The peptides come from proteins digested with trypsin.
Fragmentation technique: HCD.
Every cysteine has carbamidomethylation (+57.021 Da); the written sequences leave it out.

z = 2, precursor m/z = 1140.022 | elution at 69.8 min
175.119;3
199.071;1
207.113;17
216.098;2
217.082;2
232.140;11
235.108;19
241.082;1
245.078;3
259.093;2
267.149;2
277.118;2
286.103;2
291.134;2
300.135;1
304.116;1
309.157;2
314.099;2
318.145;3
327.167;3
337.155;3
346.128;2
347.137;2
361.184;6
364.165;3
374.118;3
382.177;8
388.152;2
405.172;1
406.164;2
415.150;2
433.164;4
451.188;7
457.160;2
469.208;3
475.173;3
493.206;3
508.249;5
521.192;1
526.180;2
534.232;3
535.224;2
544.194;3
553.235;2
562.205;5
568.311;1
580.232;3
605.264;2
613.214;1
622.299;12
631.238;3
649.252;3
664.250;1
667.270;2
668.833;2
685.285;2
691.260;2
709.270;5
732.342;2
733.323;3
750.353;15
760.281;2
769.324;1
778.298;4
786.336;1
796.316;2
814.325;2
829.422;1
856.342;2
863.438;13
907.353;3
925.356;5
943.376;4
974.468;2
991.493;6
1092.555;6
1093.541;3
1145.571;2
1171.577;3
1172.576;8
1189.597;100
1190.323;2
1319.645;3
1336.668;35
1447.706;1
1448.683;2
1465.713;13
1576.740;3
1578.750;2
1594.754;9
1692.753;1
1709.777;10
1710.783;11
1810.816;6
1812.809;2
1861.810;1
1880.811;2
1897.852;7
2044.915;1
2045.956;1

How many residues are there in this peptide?
Residues: 19.

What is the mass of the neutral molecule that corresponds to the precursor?
From (m/z − 1.00728) × 2 we get 2278.029 Da.

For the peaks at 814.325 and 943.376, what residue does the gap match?
The gap comes to 129.051. The residue that fits is glutamate (E), residue mass 129.043.

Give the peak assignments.
1189.597  y10
1336.668  y11
235.108  b2
207.113  a2
750.353  y6
863.438  y7
1465.713  y12
622.299  y5
1710.783  y14 isotope
232.140  y2
1709.777  y14
1594.754  y13
1172.576  y10-NH3
382.177  b3
1897.852  y16
361.184  y3
1092.555  y9
1810.816  y15
991.493  y8
508.249  y4
925.356  b8-H2O
943.376  b8
374.118  int DEE
1171.577  y10-H2O
327.167  int PTQ
733.323  y6-NH3
364.165  b3-H2O
1319.645  y11-NH3
175.119  y1
245.078  int DE
469.208  b4
1576.740  y13-H2O
309.157  int PTQ-H2O
217.082  int TD
1448.683  y12-NH3
732.342  y6-H2O
259.093  int EE
668.833  y11 2+
796.316  b7-H2O
974.468  y8-NH3
605.264  y5-NH3
667.270  b6-H2O
286.103  int STD-H2O
685.285  b6
406.164  int EEF
814.325  b7
277.118  int EF
388.152  int EEF-H2O
1880.811  y16-NH3
1692.753  y14-NH3
2044.915  y17
304.116  int STD
241.082  int EE-H2O
568.311  int PTQLQ
1447.706  y12-H2O
786.336  a7
521.192  int DEEF
199.071  int TD-H2O

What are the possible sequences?
- SFFSTDEEFPTQLQNFEGR (secure)

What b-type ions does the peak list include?
b2, b3, b4, b6, b7 and b8.

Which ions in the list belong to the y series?
y1, y2, y3, y4, y5, y6, y7, y8, y9, y10, y11, y12, y13, y14, y15, y16 and y17.

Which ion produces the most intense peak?
m/z 1189.597 is labelled y10, which refers to the last 10 residues (PTQLQNFEGR), charge 1+.